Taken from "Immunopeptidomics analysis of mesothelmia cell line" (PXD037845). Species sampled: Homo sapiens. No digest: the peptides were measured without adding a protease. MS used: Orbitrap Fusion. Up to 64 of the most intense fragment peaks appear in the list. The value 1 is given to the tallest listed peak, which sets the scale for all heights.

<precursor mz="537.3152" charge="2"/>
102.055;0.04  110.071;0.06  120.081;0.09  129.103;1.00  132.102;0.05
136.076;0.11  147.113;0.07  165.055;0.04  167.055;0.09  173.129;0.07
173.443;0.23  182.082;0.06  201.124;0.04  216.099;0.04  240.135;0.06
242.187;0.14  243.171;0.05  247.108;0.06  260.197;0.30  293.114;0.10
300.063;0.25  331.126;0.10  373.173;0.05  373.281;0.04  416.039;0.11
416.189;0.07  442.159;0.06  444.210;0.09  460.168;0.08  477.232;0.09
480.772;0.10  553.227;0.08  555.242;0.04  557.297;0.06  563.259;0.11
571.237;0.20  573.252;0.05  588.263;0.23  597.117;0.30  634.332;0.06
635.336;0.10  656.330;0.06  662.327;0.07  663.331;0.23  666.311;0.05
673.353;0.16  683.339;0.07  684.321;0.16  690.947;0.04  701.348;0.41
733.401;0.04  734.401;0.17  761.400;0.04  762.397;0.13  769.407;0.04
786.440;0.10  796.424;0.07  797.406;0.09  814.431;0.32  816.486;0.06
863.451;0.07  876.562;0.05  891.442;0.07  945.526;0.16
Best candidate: KEDSQILKI
Match confidence: 0.99
Modifications: none | Calculated monoisotopic mass: 1072.6128 Da | Cleavages seen: 7 of 8 | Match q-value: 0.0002 | From protein: Structural maintenance of chromosomes flexible hinge domain-containing protein 1 (SMCHD1, A6NHR9) | Residues: 912-920
Marked peaks: 701.348 -> b6; 814.431 -> b7; 260.197 -> y2; 588.263 -> b5; 571.237 -> b5-17; 684.321 -> b6-17; 945.526 -> y8; 673.353 -> a6; 242.187 -> y2-18; 786.440 -> a7; 331.126 -> int(DSQ); 444.210 -> int(DSQI); 797.406 -> b7-17; 460.168 -> int(EDSQ); 683.339 -> b6-18; 796.424 -> b7-18; 816.486 -> y7; 240.135 -> b2-18; 132.102 -> y1; 373.173 -> b3; 243.171 -> y2-17; 373.281 -> y3; 102.055 -> imm(E)